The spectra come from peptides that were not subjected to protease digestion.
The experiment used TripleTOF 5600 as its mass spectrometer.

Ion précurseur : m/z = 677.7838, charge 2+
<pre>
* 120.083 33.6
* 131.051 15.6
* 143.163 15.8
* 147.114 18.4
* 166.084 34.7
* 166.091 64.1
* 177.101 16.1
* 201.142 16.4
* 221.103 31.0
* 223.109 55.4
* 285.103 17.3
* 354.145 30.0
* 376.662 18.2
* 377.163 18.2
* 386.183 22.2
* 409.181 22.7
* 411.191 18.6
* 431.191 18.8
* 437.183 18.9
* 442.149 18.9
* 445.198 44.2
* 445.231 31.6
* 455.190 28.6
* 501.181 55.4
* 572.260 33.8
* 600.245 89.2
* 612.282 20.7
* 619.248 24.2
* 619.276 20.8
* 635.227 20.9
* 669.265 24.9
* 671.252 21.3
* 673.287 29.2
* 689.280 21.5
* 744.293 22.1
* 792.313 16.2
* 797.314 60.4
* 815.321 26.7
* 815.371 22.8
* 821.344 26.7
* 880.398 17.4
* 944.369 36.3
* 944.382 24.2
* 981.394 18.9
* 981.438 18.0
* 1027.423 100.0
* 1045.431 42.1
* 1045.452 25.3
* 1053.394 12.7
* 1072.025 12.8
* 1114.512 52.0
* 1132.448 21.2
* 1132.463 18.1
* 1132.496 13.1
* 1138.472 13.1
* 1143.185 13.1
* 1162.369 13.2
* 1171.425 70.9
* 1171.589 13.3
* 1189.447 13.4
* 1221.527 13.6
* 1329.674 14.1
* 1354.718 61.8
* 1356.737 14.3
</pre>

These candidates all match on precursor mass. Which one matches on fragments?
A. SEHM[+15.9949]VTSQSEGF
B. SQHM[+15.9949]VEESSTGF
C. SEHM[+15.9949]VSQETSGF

Choice C (SEHM[+15.9949]VSQETSGF). Matched b and y fragment ions: 7 for A, 5 for B and 11 for C.

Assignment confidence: secure, 99%
Explained peaks: {"immonium F": 120.083, "y1": 166.084, "y2": 223.109, "b3": 354.145, "y4": 411.191, "b4-64": 437.183, "b4": 501.181, "b5": 600.245, "parent-17^2": 669.265, "b7-18": 797.314, "b7": 815.321, "b8": 944.382, "b9-64": 981.438, "b9-18": 1027.423, "b9": 1045.431, "b10": 1132.463, "y10": 1138.472}